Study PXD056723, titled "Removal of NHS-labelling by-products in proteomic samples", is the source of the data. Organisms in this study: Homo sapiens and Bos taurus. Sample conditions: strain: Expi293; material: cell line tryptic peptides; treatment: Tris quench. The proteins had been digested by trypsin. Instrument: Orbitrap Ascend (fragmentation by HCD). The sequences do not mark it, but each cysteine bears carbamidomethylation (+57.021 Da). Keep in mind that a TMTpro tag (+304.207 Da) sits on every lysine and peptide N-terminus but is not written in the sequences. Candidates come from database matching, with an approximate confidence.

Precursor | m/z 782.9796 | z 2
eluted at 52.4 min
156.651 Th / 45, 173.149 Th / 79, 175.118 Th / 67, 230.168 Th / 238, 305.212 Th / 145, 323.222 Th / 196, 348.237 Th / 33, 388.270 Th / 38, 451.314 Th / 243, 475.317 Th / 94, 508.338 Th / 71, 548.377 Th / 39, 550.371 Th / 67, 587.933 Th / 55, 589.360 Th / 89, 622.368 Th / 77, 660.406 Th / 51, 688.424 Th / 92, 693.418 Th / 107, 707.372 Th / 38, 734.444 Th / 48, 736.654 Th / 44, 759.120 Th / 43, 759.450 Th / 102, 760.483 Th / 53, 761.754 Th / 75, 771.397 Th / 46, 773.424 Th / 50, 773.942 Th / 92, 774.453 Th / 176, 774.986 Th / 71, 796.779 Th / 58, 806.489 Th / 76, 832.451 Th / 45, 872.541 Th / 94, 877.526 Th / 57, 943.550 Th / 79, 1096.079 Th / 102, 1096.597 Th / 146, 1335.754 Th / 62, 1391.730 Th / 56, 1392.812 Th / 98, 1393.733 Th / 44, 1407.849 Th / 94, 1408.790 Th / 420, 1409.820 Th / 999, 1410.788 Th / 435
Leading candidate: GINVALANGK
How sure: 99%
Lower-ranked matches: n/a
Precursor mass error: -9.4 ppm; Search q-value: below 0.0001; Neutral mass: 1563.945 Da; Order not fixed by the main ion series: G1-I2
Peak identities:
156.651 Th / 45 n/a, 173.149 Th / 79 n/a, 175.118 Th / 67 n/a, 230.168 Th / 238 n/a, 305.212 Th / 145 tag ion, 323.222 Th / 196 n/a, 348.237 Th / 33 n/a, 388.270 Th / 38 n/a, 451.314 Th / 243 y1, 475.317 Th / 94 b2, 508.338 Th / 71 y2, 548.377 Th / 39 n/a, 550.371 Th / 67 n/a, 587.933 Th / 55 n/a, 589.360 Th / 89 b3, 622.368 Th / 77 y3, 660.406 Th / 51 n/a, 688.424 Th / 92 b4, 693.418 Th / 107 y4, 707.372 Th / 38 n/a, 734.444 Th / 48 n/a, 736.654 Th / 44 n/a, 759.120 Th / 43 n/a, 759.450 Th / 102 b5, 760.483 Th / 53 n/a, 761.754 Th / 75 n/a, 771.397 Th / 46 n/a, 773.424 Th / 50 n/a, 773.942 Th / 92 n/a, 774.453 Th / 176 precursor-NH3(2+), 774.986 Th / 71 n/a, 796.779 Th / 58 n/a, 806.489 Th / 76 y5, 832.451 Th / 45 n/a, 872.541 Th / 94 b6, 877.526 Th / 57 y6, 943.550 Th / 79 n/a, 1096.079 Th / 102 n/a, 1096.597 Th / 146 n/a, 1335.754 Th / 62 n/a, 1391.730 Th / 56 n/a, 1392.812 Th / 98 n/a, 1393.733 Th / 44 n/a, 1407.849 Th / 94 n/a, 1408.790 Th / 420 n/a, 1409.820 Th / 999 n/a, 1410.788 Th / 435 n/a